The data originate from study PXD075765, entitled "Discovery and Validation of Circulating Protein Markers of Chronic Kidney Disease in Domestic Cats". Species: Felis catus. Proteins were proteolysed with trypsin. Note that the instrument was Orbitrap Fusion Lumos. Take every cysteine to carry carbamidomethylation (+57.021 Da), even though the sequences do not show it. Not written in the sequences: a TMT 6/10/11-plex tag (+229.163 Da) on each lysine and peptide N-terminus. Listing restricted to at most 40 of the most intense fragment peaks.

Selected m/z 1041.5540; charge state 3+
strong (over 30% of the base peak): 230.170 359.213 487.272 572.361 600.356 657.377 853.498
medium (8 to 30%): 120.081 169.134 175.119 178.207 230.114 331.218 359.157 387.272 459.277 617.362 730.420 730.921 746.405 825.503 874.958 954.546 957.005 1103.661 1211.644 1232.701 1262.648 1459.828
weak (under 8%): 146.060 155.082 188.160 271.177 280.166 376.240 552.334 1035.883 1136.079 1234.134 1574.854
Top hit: EQIGPVTQEFW[Trp->Kynurenin]DNLEKETEVLR, probability 85%; none of these, probability 15%
Mods: oxidation to kynurenine on W11
Intensity explained: 87%
Cleavages seen: 15 of 21
Taxon: Felis catus
Order taken from the database: P5-V6, Q8-E9, F10-W11, N13-L14, T18-E19, V20-L21
Ion assignments:
120.081: F immonium
155.082: int. GP
175.119: y1+
230.114: int. TQ
230.170: whole tag
271.177: y2-NH3+
331.218: a1+
359.157: int. TQE
359.213: b1+
387.272: y3+
459.277: a2+
487.272: b2+
552.334: y7++
572.361: a3+
600.356: b3+
617.362: y5+
657.377: b4+
730.420: y10++
730.921: y10++ 13C
746.405: y6+
825.503: a6+
853.498: b6+
954.546: b7+
1035.883: precursor-NH3+++
1103.661: y7+
1211.644: b9+
1232.701: y8+
1459.828: y10+
1574.854: y11+